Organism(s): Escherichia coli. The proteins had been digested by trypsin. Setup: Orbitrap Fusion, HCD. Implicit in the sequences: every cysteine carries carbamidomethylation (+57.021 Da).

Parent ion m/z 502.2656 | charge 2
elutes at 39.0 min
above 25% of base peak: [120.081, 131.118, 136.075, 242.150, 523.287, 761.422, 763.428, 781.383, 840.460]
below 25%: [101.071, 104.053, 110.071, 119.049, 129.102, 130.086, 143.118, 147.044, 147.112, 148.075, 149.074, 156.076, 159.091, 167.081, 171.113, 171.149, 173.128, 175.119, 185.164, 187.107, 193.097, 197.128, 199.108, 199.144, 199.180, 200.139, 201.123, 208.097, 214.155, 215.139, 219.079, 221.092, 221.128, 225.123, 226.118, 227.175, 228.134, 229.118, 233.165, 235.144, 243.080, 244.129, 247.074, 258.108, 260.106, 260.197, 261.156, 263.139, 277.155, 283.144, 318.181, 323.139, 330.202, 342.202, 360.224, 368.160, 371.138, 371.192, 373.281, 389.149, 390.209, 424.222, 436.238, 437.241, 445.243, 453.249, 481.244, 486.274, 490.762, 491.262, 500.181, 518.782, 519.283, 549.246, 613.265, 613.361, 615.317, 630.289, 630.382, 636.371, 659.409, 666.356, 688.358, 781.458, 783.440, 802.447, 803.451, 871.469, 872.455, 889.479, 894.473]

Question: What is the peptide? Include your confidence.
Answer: YGFIYVNK (prob. 0.99)

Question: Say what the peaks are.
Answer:
ion	m/z
immonium F	120.081
y1-H2O	129.102
y1-NH3	130.086
immonium Y	136.075
y1	147.112
a2	193.097
b2	221.092
y2-NH3	244.129
y2	261.156
int. GFI	318.181
y3	360.224
b3	368.160
int. FIY	424.222
a4	453.249
b4	481.244
y4	523.287
y5	636.371
y6	783.440
y7	840.460
Probable co-eluting peptide: IQMQELIK/2 at m/z 501.79, with b2 242.150, y2 260.197, y3 373.281, b5 630.289, y5 630.382, y6 761.422, y7 889.479